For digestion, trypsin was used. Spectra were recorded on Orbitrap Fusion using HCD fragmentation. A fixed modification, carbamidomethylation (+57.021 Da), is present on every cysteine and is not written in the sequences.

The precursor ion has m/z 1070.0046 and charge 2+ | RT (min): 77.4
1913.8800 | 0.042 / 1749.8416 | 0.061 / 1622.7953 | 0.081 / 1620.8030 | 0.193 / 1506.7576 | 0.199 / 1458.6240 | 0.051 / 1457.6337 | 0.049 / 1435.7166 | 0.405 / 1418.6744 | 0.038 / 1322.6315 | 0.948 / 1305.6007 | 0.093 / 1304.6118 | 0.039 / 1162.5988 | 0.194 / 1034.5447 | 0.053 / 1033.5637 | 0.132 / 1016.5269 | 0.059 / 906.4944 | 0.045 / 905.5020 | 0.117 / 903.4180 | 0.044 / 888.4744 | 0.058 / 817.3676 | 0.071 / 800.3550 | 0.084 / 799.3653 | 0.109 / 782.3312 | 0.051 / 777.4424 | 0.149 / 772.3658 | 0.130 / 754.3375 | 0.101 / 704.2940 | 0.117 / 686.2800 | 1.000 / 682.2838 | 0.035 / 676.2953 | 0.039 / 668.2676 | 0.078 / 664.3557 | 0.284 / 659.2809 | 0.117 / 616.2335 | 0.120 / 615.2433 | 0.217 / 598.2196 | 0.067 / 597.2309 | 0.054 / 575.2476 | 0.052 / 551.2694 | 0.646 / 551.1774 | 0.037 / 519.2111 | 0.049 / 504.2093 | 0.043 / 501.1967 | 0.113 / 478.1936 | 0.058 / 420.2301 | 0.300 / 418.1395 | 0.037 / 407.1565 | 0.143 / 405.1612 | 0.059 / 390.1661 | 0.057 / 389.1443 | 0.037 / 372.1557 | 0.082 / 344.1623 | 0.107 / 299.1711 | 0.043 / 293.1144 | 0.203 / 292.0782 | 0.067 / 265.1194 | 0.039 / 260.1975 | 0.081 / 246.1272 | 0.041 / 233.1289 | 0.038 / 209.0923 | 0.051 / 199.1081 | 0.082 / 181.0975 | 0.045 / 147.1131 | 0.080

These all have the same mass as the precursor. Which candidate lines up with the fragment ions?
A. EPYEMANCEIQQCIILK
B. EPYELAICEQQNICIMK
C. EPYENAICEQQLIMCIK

Option C.

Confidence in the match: 99%
Peak identities: 147.1131 y1; 199.1081 a2; 209.0923 b2-18; 260.1975 y2; 265.1194 internal-YE-28; 292.0782 internal-MC; 293.1144 internal-YE; 299.1711 internal-NAI; 372.1557 b3-18; 389.1443 internal-YEN-18; 390.1661 b3; 405.1612 internal-IMC; 407.1565 internal-YEN; 418.1395 internal-CEQ; 420.2301 y3; 478.1936 internal-YENA; 501.1967 b4-18; 504.2093 internal-PYEN; 519.2111 b4; 551.2694 y4; 575.2476 internal-PYENA; 615.2433 b5-18; 616.2335 b5-17; 664.3557 y5; 676.2953 a6; 686.2800 b6-18; 704.2940 b6; 777.4424 y6; 799.3653 b7-18; 800.3550 b7-17; 817.3676 b7; 888.4744 y7-17; 905.5020 y7; 1016.5269 y8-17; 1033.5637 y8; 1162.5988 y9; 1304.6118 y10-18; 1305.6007 y10-17; 1322.6315 y10; 1418.6744 y11-17; 1435.7166 y11; 1457.6337 b12-18; 1458.6240 b12-17; 1506.7576 y12; 1620.8030 y13; 1749.8416 y14